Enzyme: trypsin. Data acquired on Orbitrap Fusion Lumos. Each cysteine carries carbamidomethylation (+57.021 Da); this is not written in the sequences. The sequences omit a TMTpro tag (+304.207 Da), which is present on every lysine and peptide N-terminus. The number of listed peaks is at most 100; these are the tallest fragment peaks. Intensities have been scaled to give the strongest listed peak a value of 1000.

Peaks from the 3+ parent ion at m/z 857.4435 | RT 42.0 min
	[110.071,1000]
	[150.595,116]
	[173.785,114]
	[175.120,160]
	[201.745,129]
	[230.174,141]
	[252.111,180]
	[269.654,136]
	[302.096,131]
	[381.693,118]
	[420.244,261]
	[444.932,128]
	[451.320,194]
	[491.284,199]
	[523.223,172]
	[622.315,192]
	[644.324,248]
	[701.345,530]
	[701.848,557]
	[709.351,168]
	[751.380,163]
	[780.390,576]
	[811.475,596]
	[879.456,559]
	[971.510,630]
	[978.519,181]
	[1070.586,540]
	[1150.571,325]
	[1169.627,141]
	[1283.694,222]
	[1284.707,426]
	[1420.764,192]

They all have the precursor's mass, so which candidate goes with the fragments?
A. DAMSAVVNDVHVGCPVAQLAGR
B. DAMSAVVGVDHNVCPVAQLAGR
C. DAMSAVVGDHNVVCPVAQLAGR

Best fit: C

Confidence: 0.99
Peaks accounted for:
imm(H)	110.071
y(1)	175.120
HN internal	252.111
b(1)	420.244
b(2)	491.284
b(3)	622.315
b(10)++	644.324
b(11)++	701.345
b(11)++ isotope	701.848
b(4)	709.351
b(5)	780.390
y(8)	811.475
b(6)	879.456
y(9)	971.510
b(7)	978.519
y(10)	1070.586
b(9)	1150.571
y(11)	1169.627
y(12)	1283.694
y(13)	1420.764